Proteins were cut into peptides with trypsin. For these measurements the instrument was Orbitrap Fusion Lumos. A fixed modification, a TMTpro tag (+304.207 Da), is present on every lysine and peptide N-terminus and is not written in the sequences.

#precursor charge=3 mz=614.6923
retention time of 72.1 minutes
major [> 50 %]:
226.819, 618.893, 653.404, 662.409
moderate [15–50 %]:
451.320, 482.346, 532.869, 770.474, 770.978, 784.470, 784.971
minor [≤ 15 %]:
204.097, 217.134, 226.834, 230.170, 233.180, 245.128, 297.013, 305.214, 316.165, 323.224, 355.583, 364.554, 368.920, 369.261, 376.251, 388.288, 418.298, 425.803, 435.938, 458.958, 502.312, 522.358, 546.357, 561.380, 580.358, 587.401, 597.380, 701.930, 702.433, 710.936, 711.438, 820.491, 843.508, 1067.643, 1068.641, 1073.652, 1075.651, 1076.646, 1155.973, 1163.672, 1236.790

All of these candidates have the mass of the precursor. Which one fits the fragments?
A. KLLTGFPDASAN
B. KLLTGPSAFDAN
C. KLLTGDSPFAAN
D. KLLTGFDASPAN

The answer is C, KLLTGDSPFAAN.

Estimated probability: 0.99
Interpreted peaks: y2 (204.097) | int PF-CO (217.134) | int PF (245.128) | whole tag (305.214) | int PFA (316.165) | b1^2+ (369.261) | b2^2+ (425.803) | b3^2+ (482.346) | b4^2+ (532.869) | b5^2+ (561.380) | b6^2+ (618.893) | b7-H2O^2+ (653.404) | b7^2+ (662.409) | b8-H2O^2+ (701.930) | b8-H2O^2+ isotope (702.433) | b8^2+ (710.936) | b8^2+ isotope (711.438) | b9^2+ (784.470) | b9^2+ isotope (784.971) | b6 (1236.790)